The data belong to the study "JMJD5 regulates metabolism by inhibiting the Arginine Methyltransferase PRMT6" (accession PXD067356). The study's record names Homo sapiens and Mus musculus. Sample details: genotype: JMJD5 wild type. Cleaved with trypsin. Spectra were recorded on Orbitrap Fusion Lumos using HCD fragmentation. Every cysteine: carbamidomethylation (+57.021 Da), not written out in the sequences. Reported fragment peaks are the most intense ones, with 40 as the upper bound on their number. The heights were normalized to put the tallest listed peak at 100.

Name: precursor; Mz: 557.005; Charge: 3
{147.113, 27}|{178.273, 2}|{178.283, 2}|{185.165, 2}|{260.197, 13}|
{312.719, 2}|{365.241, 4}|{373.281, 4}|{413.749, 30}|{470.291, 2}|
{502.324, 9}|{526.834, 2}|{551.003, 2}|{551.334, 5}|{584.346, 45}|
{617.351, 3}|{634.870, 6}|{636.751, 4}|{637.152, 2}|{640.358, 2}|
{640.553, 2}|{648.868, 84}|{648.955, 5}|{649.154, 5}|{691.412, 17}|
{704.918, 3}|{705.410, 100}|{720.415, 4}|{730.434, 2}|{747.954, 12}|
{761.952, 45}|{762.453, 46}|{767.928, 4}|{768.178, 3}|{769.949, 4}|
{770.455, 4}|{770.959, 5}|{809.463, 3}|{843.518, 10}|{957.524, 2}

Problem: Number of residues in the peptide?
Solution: The peptide is 14 residues long.

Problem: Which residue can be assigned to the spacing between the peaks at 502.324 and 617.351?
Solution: The gap is 115.027, which matches aspartate (D), residue mass 115.027.

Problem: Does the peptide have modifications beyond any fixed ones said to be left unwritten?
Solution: None.

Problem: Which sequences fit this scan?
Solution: {"IVRVRSDLLDELIK": "99%"}

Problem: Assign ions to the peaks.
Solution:
- 147.11: y(1)
- 185.17: a(2)
- 260.20: y(2)
- 312.72: b(5)^2+
- 373.28: y(3)
- 413.75: b(7)^2+
- 470.29: b(8)^2+
- 502.32: y(4)
- 526.83: b(9)^2+
- 551.00: p-H2O^3+
- 551.33: p-NH3^3+
- 584.35: b(10)^2+
- 617.35: y(5)
- 640.36: b(11)-NH3^2+
- 648.87: b(11)^2+
- 705.41: b(12)^2+
- 720.42: y(12)-NH3^2+
- 730.43: y(6)
- 761.95: b(13)^2+
- 762.45: b(13)^2+ 13C
- 769.95: y(13)-NH3^2+
- 770.46: y(13)-NH3^2+ 13C
- 770.96: y(13)-NH3^2+ 13C2
- 809.46: b(7)-NH3
- 843.52: y(7)

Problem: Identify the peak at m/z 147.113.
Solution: Assignment for m/z 147.113: y(1), i.e. the last residue (K), charge 1+.